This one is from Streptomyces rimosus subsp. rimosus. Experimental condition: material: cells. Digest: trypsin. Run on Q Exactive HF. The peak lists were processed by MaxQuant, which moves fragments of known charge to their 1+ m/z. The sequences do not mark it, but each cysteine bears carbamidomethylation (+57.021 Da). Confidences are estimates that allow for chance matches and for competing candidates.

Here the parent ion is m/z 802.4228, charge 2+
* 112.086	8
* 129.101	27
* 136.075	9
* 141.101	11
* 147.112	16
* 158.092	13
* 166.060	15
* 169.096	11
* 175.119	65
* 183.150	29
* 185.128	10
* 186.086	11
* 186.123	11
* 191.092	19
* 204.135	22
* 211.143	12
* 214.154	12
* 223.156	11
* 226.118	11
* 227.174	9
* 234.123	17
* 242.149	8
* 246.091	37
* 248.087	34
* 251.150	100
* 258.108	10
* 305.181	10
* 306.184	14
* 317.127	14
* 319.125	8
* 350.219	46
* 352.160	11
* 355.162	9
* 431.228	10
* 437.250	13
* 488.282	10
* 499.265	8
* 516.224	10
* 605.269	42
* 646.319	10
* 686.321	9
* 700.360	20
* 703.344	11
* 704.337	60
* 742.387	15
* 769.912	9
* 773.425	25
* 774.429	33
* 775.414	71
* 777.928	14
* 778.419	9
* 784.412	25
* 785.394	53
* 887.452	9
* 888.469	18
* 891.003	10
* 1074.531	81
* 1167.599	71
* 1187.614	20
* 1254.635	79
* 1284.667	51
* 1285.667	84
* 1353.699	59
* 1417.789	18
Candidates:
1) LHVSPQLEPDELAR | strong
Modified residues: none
Precursor error: -3.4 ppm
Backbone bonds with an ion: 6 of 13
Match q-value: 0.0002
Species: Streptomyces rimosus
Measured neutral mass: 1602.831 Da
Order not fixed by the main ion series: L1-H2, P5-E8, P9-D10, E11-A13
Identified fragments: 251.150 (b2+), 1254.635 (y11+), 1167.599 (y10+), 175.119 (y1+), 1353.699 (y12+), 350.219 (b3+), 700.360 (y6+), 437.250 (b4+), 158.092 (y1-NH3+), 223.156 (a2+), 488.282 (y4+), 887.452 (b8-NH3+), 112.086 (imm. R-NH3)